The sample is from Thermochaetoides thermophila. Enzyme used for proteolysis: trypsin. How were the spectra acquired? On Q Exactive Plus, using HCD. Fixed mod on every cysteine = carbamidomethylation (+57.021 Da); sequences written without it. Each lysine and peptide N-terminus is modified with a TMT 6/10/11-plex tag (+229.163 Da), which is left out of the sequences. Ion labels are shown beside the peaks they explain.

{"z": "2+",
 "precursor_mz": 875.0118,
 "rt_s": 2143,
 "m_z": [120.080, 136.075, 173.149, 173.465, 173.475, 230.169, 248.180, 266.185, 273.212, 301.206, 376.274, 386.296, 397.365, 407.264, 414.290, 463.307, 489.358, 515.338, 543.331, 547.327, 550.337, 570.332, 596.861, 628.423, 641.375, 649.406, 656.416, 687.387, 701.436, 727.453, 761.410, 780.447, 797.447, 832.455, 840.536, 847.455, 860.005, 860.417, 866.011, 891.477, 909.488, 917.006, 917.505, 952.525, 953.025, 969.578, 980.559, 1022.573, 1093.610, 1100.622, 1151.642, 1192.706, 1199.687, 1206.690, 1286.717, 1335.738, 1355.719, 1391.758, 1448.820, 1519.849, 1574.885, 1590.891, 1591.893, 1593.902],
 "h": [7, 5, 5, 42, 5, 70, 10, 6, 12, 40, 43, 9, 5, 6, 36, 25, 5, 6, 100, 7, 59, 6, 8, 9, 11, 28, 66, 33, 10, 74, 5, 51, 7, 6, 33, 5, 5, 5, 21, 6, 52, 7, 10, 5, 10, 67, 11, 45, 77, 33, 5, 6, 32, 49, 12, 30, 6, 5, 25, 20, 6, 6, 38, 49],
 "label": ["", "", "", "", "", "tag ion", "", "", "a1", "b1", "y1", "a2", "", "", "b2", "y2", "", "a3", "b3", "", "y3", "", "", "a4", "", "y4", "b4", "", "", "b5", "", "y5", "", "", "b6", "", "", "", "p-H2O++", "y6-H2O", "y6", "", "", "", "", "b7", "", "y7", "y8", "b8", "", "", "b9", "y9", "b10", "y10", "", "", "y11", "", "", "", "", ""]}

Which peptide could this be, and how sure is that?
ALEIALEMVSSK (prob. 99%)

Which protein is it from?
Coatomer subunit beta (CTHT_0034860, G0S6G7, Chaetomium thermophilum), residues 337 to 348.